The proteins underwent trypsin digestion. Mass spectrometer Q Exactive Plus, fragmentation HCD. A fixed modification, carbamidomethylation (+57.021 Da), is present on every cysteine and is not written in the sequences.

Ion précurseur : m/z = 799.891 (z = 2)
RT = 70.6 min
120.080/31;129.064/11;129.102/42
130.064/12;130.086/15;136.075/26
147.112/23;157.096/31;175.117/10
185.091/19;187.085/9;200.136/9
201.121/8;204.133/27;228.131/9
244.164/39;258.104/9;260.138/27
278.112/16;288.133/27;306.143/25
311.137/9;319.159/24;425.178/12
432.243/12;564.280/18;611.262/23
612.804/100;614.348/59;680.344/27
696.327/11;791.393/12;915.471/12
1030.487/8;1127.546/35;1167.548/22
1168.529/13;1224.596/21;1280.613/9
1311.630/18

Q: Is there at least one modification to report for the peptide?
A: No, nothing to report.

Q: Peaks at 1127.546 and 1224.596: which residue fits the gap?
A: The gap comes to 97.050. The residue that fits is proline (P), residue mass 97.053.

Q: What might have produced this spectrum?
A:
1. TWSPPDSVDPATTPK 0.99

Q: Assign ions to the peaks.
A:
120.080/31 [unknown];129.064/11 [unknown];129.102/42 [y1-H2O]
130.064/12 [unknown];130.086/15 [y1-NH3];136.075/26 [unknown]
147.112/23 [y1];157.096/31 [int(SP-CO)];175.117/10 [unknown]
185.091/19 [int(SP)];187.085/9 [unknown];200.136/9 [unknown]
201.121/8 [unknown];204.133/27 [unknown];228.131/9 [unknown]
244.164/39 [y2];258.104/9 [unknown];260.138/27 [a2]
278.112/16 [unknown];288.133/27 [b2];306.143/25 [unknown]
311.137/9 [unknown];319.159/24 [unknown];425.178/12 [unknown]
432.243/12 [unknown];564.280/18 [y11 2+];611.262/23 [int(PPDSVD)]
612.804/100 [y12 2+];614.348/59 [y6];680.344/27 [unknown]
696.327/11 [unknown];791.393/12 [unknown];915.471/12 [y9]
1030.487/8 [y10];1127.546/35 [y11];1167.548/22 [unknown]
1168.529/13 [unknown];1224.596/21 [y12];1280.613/9 [unknown]
1311.630/18 [y13]

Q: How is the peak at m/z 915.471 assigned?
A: Peak m/z 915.471 -> y9: the last 9 residues (SVDPATTPK), charge 1+.

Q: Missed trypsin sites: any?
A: Count: 0.

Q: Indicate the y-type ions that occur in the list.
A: y1, y2, y6, y9, y10, y11, y12 and y13.

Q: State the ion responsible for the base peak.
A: That's y12 2+ at m/z 612.804, in other words the last 12 residues (PPDSVDPATTPK), charge 2+.